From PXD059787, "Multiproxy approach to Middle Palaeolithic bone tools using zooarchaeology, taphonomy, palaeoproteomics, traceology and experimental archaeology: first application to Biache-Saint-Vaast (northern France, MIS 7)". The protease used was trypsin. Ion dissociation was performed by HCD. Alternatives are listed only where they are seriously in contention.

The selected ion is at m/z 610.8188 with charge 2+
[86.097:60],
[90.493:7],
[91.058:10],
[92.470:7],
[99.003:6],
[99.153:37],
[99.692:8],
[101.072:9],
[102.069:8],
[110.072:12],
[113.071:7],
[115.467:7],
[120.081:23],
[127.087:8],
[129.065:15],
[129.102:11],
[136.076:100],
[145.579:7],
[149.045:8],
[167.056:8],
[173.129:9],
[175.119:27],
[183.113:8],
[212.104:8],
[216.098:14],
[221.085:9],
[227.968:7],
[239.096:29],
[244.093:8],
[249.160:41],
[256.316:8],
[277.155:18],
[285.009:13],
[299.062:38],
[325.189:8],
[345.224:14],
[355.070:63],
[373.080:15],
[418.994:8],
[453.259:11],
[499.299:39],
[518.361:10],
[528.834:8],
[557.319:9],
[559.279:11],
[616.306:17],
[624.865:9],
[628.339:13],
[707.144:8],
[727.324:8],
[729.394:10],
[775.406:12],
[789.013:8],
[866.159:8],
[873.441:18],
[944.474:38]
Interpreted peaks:
- 175.119: y1 +R
- 559.279: y5
- 616.306: y6 +G
- 729.394: y7 +L
- 873.441: y9 +GS
- 944.474: y10 +A
- 277.155: b2 +YL
- 249.160: a2
- 216.098: internal AGS
- 86.097: imm. L/I
- 136.076: imm. Y
Proposed peptide: YLAGSLGPEGTR
Conf.: 0.98
Modifications: none
Precursor error: +2.7 ppm
Intensity explained: 38%
Cleavages seen: 6 of 11
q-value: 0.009
Observed mass: 1219.623 Da
Stretches of unproven order: Y1-L2, G4-S5, P8-T11